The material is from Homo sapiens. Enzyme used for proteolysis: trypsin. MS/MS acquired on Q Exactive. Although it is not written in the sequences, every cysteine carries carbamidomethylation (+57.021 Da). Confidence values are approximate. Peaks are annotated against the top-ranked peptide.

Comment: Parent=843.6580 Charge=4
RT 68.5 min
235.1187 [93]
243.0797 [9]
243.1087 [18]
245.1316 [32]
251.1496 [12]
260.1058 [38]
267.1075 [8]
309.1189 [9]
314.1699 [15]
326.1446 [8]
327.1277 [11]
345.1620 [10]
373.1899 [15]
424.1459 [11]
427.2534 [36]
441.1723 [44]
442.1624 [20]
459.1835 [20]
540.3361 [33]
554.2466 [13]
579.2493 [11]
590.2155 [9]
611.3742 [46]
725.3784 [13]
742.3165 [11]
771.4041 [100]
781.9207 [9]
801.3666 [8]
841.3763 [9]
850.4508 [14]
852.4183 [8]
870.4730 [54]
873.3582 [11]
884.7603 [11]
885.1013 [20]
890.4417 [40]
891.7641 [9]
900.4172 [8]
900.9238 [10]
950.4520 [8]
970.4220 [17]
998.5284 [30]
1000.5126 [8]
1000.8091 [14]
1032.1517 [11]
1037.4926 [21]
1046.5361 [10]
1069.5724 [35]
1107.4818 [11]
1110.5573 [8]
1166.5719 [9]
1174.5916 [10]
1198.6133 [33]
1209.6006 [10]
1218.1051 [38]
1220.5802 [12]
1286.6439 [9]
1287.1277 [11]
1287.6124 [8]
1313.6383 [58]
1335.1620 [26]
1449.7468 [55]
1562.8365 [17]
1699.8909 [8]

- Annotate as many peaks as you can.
  314.1699 = y2 +ER(+10.01); 427.2534 = y3 +I; 540.3361 = y4 +I; 611.3742 = y5 +A; 771.4041 = y6 +C; 870.4730 = y7 +V; 998.5284 = y8 +Q; 1069.5724 = y9 +A; 1198.6133 = y10 +E; 1313.6383 = y11 +D; 1449.7468 = y12 +K(+8.01); 725.3784 = y12++; 1562.8365 = y13 +L; 781.9207 = y13++; 1699.8909 = y14 +H; 850.4508 = y14++; 1110.5573 = y18++; 1174.5916 = y19++ +Q; 1218.1051 = y20++ +S; 1286.6439 = y21++ +H; 1335.1620 = y22++ +P; 890.4417 = y22+++; 245.1316 = b2 +IM; 373.1899 = b3 +Q; 1209.6006 = y20-NH3++; 235.1187 = int PH; 243.1087 = int QN; 251.1496 = int HL; 260.1058 = int MQ; 267.1075 = int EH; 345.1620 = int CAI; 459.1835 = int QNTD; 579.2493 = int PHSQE; 742.3165 = int PHSQEY

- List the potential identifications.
  IMQNTDPHSQEYVEHLK(+8.01)DEAQVCAIIER(+10.01) (secure)

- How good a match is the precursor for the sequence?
  The calculated m/z comes out at 843.6583, for an error of -0.4 ppm.

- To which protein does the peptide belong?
  Eukaryotic translation initiation factor 3 subunit C-like protein (EIF3CL, B5ME19), residues 459 to 486; the same sequence is also encoded elsewhere (other genes: 1).

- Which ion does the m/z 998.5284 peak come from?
  The peak at m/z 998.5284 comes from y8, that is, the last 8 residues (QVCAIIER), charge 1+.

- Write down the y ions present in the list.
  y2, y3, y4, y5, y6, y7, y8, y9, y10, y11, y12, y13, y14, y18, y19, y20, y21 and y22.